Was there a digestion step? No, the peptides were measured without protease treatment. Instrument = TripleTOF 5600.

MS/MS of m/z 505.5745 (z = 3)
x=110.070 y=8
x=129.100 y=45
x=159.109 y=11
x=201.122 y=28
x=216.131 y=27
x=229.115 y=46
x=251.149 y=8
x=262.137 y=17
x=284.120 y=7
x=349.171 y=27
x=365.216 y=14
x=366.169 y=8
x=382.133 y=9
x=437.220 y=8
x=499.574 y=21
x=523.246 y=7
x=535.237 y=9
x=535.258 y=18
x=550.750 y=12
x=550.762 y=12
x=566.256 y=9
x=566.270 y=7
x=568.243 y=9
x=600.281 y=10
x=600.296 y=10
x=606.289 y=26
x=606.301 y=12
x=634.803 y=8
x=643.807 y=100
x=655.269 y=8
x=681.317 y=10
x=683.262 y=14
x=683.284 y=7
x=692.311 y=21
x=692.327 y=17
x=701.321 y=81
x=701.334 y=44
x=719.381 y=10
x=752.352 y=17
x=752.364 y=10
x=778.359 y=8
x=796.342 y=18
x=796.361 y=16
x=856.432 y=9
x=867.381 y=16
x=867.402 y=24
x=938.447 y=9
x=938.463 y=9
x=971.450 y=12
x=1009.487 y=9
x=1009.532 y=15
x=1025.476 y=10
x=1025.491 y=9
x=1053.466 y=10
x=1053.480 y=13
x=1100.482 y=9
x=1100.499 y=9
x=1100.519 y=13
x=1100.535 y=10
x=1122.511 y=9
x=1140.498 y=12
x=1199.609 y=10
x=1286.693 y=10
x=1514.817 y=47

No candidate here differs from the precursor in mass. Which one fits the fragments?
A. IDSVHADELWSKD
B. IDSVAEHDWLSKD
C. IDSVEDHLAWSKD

IDSVEDHLAWSKD, choice C. The number of matched b and y ions is 11 for A, 12 for B and 15 for C.

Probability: 0.99
Peaks accounted for:
  110.070 Imm-H
  201.122 a2
  216.131 internal-SK
  229.115 b2
  251.149 internal-HL
  262.137 y2
  349.171 y3
  382.133 internal-EDH
  437.220 internal-DHLA
  499.574 precursor-H2O(3+)
  535.258 y4
  550.750 y9(2+)
  600.281 y10(2+)
  606.289 y5
  634.803 y11-H2O(2+)
  643.807 y11(2+)
  692.311 y12-H2O(2+)
  701.321 y12(2+)
  701.334 y6-H2O
  719.381 y6
  778.359 b7-H2O
  796.342 b7
  856.432 y7
  971.450 y8
  1100.499 y9
  1199.609 y10